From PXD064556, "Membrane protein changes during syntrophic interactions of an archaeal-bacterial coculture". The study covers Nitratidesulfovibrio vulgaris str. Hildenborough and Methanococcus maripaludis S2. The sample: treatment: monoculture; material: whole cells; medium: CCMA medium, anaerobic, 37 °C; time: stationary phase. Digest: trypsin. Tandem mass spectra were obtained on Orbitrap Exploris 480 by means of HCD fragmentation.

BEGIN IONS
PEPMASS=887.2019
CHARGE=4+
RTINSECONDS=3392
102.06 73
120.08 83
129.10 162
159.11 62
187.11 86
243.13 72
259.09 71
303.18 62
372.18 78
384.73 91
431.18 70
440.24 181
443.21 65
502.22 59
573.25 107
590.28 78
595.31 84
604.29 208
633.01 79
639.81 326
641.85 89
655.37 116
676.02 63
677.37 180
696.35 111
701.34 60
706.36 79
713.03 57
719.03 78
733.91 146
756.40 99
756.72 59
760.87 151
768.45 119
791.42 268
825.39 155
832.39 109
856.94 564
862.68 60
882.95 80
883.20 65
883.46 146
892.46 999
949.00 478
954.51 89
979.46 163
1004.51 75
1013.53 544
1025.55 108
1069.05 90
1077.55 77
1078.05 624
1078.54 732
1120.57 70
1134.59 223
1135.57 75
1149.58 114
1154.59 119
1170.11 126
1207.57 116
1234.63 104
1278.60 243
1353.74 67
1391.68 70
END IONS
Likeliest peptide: VSEDAAKMFVEALEEIAMDIAKEAADLSKHAGR 99%
Mass error: +6.9 ppm
Cleavages seen: 29 of 32
Protein match: Archaeal histone A (HMmA, Q6M085)
Residues: 21-53
Organism: Methanococcus maripaludis
Precursor neutral mass: 3544.778 Da
Peak annotations:
y3: 303.18
y4: 440.24
y6: 655.37
y7: 768.45
y7++: 384.73
y8: 883.46
y9: 954.51
y10: 1025.55
y11: 1154.59
y12++: 641.85
y13: 1353.74
y13++: 677.37
y14++: 733.91
y15++: 791.42
y16++: 856.94
y17++: 892.46
y17+++: 595.31
y18++: 949.00
y18+++: 633.01
y19++: 1013.53
y19+++: 676.02
y20++: 1078.05
y20+++: 719.03
y21++: 1134.59
y21+++: 756.72
y22++: 1170.11
y23++: 1234.63
y30+++: 1077.55
y31+++: 1120.57
y32+++: 1149.58
b2: 187.11
b4: 431.18
b5: 502.22
b6: 573.25
b7: 701.34
b8: 832.39
b9: 979.46
b10: 1078.54
b11: 1207.57
b11++: 604.29
b12: 1278.60
b12++: 639.81
b13: 1391.68
b13++: 696.35
b14++: 760.87
b15++: 825.39
y19-H2O++: 1004.51
y20-H2O++: 1069.05
a2: 159.11
precursor-NH3++++: 882.95
int LE: 243.13
int EE: 259.09
int LEE: 372.18
int EALE: 443.21
imm(E): 102.06
imm(F): 120.08
precursor-NH3++++ 13C: 883.20